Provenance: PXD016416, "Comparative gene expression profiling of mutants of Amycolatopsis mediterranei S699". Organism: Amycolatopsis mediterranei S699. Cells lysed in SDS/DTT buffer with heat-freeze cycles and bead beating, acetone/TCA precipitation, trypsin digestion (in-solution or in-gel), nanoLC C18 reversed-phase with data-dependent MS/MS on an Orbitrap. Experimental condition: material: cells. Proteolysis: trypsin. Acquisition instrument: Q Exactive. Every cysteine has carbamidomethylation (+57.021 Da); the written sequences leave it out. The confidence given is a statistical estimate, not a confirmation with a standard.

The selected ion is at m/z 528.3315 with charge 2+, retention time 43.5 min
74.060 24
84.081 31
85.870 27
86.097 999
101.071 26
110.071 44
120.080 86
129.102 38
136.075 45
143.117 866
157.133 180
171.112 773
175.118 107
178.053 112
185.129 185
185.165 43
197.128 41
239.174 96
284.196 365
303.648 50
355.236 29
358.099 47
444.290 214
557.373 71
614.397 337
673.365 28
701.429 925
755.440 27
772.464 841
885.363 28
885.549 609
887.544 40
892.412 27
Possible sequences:
1. AVLASGLGVLR (99%)
PTMs: none
Theoretical neutral mass: 1054.6499 Da
Precursor error: -1.4 ppm
Intensity explained: 89%
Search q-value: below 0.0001
Source protein: Glutamate dehydrogenase (RAM_35035, A0A9R0UC81)
Taxon: Amycolatopsis mediterranei
Precursor neutral mass: 1054.648 Da
Explained peaks:
74.060 24 ?
84.081 31 ?
85.870 27 ?
86.097 999 imm(L/I)
101.071 26 ?
110.071 44 ?
120.080 86 ?
129.102 38 ?
136.075 45 ?
143.117 866 a2
157.133 180 int LA-CO
171.112 773 b2
175.118 107 y1
178.053 112 ?
185.129 185 int LA
185.165 43 ?
197.128 41 ?
239.174 96 ?
284.196 365 b3
303.648 50 ?
355.236 29 b4
358.099 47 ?
444.290 214 y4
557.373 71 y5
614.397 337 y6
673.365 28 ?
701.429 925 y7
755.440 27 y8-NH3
772.464 841 y8
885.363 28 ?
885.549 609 y9
887.544 40 ?
892.412 27 ?